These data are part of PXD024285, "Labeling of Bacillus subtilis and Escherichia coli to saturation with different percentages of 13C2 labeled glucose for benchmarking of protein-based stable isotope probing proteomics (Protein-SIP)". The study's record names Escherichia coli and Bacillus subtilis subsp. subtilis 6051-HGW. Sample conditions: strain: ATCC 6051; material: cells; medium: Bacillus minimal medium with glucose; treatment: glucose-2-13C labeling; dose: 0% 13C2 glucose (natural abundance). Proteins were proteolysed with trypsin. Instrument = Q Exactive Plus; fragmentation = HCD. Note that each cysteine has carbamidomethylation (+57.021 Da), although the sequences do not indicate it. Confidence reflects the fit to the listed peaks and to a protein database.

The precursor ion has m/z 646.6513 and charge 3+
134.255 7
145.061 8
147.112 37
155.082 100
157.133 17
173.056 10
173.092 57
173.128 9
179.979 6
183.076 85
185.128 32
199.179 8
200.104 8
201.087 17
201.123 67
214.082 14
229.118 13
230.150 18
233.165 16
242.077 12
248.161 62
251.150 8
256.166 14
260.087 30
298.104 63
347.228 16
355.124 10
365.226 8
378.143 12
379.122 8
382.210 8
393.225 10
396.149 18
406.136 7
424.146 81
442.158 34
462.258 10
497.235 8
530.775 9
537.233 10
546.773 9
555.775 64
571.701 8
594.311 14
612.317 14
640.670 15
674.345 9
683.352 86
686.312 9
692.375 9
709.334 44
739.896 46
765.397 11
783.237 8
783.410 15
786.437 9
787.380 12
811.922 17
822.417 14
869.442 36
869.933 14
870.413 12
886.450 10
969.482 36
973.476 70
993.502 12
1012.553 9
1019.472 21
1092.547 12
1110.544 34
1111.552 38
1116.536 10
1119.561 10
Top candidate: EADGSIAALHSVN[Ammonia-loss]DLDVTK [likely]
Peak annotations:
145.061: int. GS
147.112: y1
157.133: int. IA-28
173.056: int. DG
173.092: a2
173.128: int. SI-28
183.076: b2-18
185.128: int. IA
201.087: b2
201.123: int. SI
229.118: int. DL
230.150: y2-18
242.077: int. DGS-18
248.161: y2
251.150: int. LH
256.166: int. IAA
260.087: int. DGS
298.104: b3-18
347.228: y3
355.124: b4-18
393.225: int. AALH
442.158: b5-18
462.258: y4
546.773: y10-18^2+
555.775: y10^2+
612.317: y11^2+
674.345: y13-18^2+
683.352: y13^2+
739.896: y14^2+
783.410: y15^2+
787.380: y7
811.922: y16^2+
869.442: y17^2+
886.450: y8
969.482: p^2+
973.476: y9
1092.547: y10-18
1110.544: y10
1111.552: y10 iso1